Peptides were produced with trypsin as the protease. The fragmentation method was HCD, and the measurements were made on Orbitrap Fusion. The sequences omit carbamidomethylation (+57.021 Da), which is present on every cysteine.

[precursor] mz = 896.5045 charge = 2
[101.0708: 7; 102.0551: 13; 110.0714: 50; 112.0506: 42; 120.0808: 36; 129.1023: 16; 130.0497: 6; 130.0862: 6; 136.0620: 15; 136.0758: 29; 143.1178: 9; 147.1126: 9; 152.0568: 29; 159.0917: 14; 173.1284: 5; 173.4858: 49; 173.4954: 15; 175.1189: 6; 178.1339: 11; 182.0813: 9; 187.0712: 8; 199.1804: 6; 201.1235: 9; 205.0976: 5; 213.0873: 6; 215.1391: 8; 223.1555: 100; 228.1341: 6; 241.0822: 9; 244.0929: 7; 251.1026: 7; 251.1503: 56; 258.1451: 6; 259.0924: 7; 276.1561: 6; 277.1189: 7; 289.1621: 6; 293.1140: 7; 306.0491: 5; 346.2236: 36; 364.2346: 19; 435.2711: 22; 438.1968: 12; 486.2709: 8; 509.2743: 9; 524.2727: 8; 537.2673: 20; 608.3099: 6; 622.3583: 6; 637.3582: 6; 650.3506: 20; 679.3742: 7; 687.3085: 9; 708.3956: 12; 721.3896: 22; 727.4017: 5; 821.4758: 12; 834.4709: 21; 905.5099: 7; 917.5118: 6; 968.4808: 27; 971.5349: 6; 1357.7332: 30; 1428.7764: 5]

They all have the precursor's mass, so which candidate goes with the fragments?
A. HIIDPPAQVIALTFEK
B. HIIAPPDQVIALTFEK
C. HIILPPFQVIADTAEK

B, i.e. HIIAPPDQVIALTFEK. Counting the matched b and y ions gives 11 for A, 14 for B and 5 for C.

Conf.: almost certain, 99%
Peak annotations: imm Q (101.0708) | imm E (102.0551) | imm H (110.0714) | imm F (120.0808) | y1-H2O+ (129.1023) | y1-NH3+ (130.0862) | y1+ (147.1126) | int. PD (213.0873) | int. LT (215.1391) | a2+ (223.1555) | int. QV (228.1341) | int. DQ (244.0929) | b2+ (251.1503) | y2-H2O+ (258.1451) | y2+ (276.1561) | int. FE (277.1189) | b3-H2O+ (346.2236) | b3+ (364.2346) | b4+ (435.2711) | int. PPDQ (438.1968) | b9++ (486.2709) | y4+ (524.2727) | int. PPDQV (537.2673) | y5+ (637.3582) | int. PPDQVI (650.3506) | y12++ (679.3742) | y6+ (708.3956) | y7+ (821.4758) | b9+ (971.5349) | y12+ (1357.7332) | y13+ (1428.7764)